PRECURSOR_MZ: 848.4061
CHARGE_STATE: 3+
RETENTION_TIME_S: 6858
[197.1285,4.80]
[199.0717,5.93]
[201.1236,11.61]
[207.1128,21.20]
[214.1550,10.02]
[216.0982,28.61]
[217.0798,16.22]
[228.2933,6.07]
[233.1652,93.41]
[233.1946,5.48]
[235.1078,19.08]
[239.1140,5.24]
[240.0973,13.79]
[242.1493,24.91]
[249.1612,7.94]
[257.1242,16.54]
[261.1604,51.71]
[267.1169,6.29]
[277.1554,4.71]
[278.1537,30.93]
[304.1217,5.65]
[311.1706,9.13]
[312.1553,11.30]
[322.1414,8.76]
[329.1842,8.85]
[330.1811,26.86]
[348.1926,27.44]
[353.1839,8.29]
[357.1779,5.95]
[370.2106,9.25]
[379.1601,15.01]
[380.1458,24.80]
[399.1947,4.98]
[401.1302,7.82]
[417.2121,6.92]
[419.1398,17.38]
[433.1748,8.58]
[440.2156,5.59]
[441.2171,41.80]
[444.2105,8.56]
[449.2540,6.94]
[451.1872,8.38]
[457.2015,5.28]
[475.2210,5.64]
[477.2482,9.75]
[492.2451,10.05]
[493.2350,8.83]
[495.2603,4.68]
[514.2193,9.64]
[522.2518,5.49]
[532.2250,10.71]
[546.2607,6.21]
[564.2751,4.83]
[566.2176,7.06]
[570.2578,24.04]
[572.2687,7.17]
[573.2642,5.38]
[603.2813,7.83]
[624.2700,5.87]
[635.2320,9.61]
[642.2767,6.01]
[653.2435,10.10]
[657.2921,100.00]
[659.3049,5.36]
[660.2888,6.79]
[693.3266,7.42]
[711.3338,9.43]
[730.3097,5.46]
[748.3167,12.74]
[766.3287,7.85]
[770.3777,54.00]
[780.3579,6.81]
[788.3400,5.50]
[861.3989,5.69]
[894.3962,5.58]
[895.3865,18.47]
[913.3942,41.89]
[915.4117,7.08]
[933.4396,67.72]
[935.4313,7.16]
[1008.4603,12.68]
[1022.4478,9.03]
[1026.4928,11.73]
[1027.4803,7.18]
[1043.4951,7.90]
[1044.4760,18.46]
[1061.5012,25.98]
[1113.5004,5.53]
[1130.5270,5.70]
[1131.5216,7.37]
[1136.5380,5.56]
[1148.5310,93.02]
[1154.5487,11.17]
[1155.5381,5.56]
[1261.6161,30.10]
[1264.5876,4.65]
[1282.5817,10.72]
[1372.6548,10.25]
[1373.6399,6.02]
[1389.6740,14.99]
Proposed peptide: LFSFSESDLQQLSQYISEYMK (prob. 99%)
Precursor mass error: +1.1 ppm
Share of listed intensity explained: 75%
Cleavages seen: 15 of 20
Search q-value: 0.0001
Neutral mass: 2542.196 Da
Fragment assignments:
m/z 201.1236: int LS
m/z 207.1128: int FS-CO
m/z 214.1550: int LQ-CO
m/z 216.0982: int SQ
m/z 233.1652: a2
m/z 235.1078: int FS
m/z 242.1493: int LQ
m/z 249.1612: int YI-CO
m/z 257.1242: int QQ
m/z 261.1604: b2
m/z 277.1554: int YI
m/z 278.1537: y2
m/z 311.1706: int QLS-H2O
m/z 322.1414: int SFS
m/z 329.1842: int QLS
m/z 330.1811: b3-H2O
m/z 348.1926: b3
m/z 357.1779: int DLQ
m/z 370.2106: int LQQ
m/z 379.1601: int SQY
m/z 380.1458: int SEY
m/z 419.1398: int SESD
m/z 441.2171: y3
m/z 444.2105: int SDLQ
m/z 477.2482: b4-H2O
m/z 492.2451: int LSQY
m/z 495.2603: b4
m/z 522.2518: y8-H2O(2+)
m/z 570.2578: y4
m/z 657.2921: y5
m/z 693.3266: b6-H2O
m/z 711.3338: b6
m/z 770.3777: y6
m/z 780.3579: b7-H2O
m/z 895.3865: b8-H2O
m/z 913.3942: b8
m/z 933.4396: y7
m/z 1008.4603: b9-H2O
m/z 1043.4951: y8-H2O
m/z 1044.4760: y8-NH3
m/z 1061.5012: y8
m/z 1130.5270: y9-H2O
m/z 1131.5216: y9-H2O M+1
m/z 1136.5380: b10-H2O
m/z 1148.5310: y9
m/z 1154.5487: b10
m/z 1261.6161: y10
m/z 1264.5876: b11-H2O
m/z 1372.6548: y11-NH3
m/z 1389.6740: y11

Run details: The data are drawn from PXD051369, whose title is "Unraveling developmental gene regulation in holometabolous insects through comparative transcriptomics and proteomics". The material is from Bombyx mori. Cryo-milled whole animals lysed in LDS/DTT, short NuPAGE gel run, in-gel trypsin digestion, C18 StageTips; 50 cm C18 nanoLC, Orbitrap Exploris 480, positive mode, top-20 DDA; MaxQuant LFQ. Conditions of this sample: material: whole animal; time: egg, freshly laid (white); stage: egg. Cleaved with trypsin. Tandem mass spectra were obtained on Orbitrap Exploris 480 by means of HCD fragmentation.